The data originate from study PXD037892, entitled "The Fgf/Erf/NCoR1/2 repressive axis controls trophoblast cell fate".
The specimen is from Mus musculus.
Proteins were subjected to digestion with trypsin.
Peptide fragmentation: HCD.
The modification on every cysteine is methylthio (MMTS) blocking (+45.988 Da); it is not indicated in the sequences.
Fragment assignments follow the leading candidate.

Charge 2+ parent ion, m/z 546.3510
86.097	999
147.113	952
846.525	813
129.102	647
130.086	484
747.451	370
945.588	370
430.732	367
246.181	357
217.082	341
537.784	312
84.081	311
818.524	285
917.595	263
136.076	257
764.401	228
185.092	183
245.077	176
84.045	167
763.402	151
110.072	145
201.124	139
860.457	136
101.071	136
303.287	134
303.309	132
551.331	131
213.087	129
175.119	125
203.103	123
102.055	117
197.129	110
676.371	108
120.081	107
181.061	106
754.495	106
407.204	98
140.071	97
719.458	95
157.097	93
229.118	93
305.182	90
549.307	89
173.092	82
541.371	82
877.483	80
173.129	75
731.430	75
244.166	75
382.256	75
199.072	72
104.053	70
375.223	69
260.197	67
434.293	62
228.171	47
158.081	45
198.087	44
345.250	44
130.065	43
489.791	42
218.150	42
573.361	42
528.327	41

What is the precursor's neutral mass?
Neutral mass = 2 × (m/z − 1.00728) = 1090.687 Da.

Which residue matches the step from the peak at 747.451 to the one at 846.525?
gap=99.074; residue=valine (V); residue mass=99.068

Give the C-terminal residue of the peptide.
That is lysine (K).

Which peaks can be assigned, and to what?
84.045 (a1) | 84.081 (K-NH3 immonium) | 86.097 (L/I immonium) | 101.071 (Q immonium) | 129.102 (y1-H2O) | 130.086 (y1-NH3) | 147.113 (y1) | 197.129 (a2) | 228.171 (y2-H2O) | 246.181 (y2) | 345.250 (y3) | 434.293 (y8++) | 541.371 (y5) | 551.331 (b5) | 719.458 (a7) | 747.451 (b7) | 754.495 (y7) | 818.524 (a8) | 846.525 (b8) | 917.595 (a9) | 945.588 (b9)

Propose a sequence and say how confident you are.
[Gln->pyro-Glu]-QIIGRPVVVK, 0.99

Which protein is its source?
U6 snRNA-associated Sm-like protein LSm6 (Lsm6, P62313), residues 14 to 23.

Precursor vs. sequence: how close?
The m/z calculates to 546.3504, so the error is +1.1 ppm.